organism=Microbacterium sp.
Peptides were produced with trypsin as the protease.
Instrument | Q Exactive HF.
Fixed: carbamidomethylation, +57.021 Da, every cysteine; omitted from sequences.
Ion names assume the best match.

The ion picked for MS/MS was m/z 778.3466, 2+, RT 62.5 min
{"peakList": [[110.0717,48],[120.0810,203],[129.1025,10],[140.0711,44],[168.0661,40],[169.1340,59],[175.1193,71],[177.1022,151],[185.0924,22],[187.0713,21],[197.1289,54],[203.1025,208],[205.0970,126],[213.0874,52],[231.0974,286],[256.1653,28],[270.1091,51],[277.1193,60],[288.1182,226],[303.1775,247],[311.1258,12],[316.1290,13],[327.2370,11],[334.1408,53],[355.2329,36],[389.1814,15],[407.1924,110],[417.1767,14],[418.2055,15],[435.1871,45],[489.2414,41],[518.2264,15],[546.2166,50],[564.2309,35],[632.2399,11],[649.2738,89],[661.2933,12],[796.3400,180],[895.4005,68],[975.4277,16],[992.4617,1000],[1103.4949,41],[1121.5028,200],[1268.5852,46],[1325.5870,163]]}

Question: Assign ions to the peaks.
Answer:
  175.1193 y1+ +R
  303.1775 y3+ +GA
  418.2055 y4+ +D
  489.2414 y5+ +A
  649.2738 y6+ +C
  796.3400 y7+ +F
  895.4005 y8+ +V
  992.4617 y9+ +P
  1121.5028 y10+ +E
  1268.5852 y11+ +F
  1325.5870 y12+ +G
  231.0974 b2+ +TE
  288.1182 b3+ +G
  435.1871 b4+ +F
  564.2309 b5+ +E
  632.2399 y6-NH3+
  975.4277 y9-NH3+
  1103.4949 y10-H2O+
  213.0874 b2-H2O+
  270.1091 b3-H2O+
  417.1767 b4-H2O+
  546.2166 b5-H2O+
  203.1025 a2+
  407.1924 a4+
  169.1340 internal PV-CO
  177.1022 internal GF-CO
  187.0713 internal EG
  197.1289 internal PV
  205.0970 internal GF
  277.1193 internal FE
  316.1290 internal EGF-H2O
  334.1408 internal EGF
  120.0810 Imm-F

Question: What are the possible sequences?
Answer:
1. TEGFEPVFCADGAR | 0.99

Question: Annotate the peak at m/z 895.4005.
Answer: The peak at m/z 895.4005 is the ion y8+, which here means the last 8 residues (VFCADGAR), charge 1+.